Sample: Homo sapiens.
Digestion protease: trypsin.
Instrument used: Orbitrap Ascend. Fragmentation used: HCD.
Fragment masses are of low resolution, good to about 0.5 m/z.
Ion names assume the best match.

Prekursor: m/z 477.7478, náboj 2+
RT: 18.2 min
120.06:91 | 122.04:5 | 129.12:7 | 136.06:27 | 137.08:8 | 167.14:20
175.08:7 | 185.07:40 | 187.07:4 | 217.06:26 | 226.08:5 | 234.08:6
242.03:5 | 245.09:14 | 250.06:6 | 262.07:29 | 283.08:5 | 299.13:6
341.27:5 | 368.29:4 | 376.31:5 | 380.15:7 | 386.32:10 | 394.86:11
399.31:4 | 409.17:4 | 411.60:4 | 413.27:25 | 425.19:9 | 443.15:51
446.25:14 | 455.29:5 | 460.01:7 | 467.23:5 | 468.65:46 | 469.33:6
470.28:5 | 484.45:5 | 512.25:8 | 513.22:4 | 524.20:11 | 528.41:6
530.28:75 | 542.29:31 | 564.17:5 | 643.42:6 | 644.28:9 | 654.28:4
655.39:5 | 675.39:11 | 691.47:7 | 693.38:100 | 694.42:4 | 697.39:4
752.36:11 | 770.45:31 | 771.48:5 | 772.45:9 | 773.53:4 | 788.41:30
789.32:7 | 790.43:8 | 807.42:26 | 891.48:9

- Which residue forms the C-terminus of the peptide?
  The residue is arginine (R).

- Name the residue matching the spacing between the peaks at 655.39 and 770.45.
  The gap amounts to 115.06; the matching residue is aspartate (D) at residue mass 115.03.

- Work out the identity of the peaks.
  185.07 = y1 +R[Label:13C(6)15N(4)]; 413.27 = y3 +LD; 528.41 = y4 +D; 691.47 = y5 +Y; 788.41 = y6 +P; 394.86 = y6²⁺; 542.29 = b4; 655.39 = b5 +L; 770.45 = b6 +D; 167.14 = y1-H2O; 283.08 = y2-NH3; 409.17 = b3-H2O; 524.20 = b4-H2O; 752.36 = b6-H2O; 399.31 = a3; 468.65 = precursor-H2O²⁺; 136.06 = immonium Y; 789.32 = y6 13C

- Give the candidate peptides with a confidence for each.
  R[Label:13C(6)15N(4)]PYDLDR[Label:13C(6)15N(4)] (high, 99%)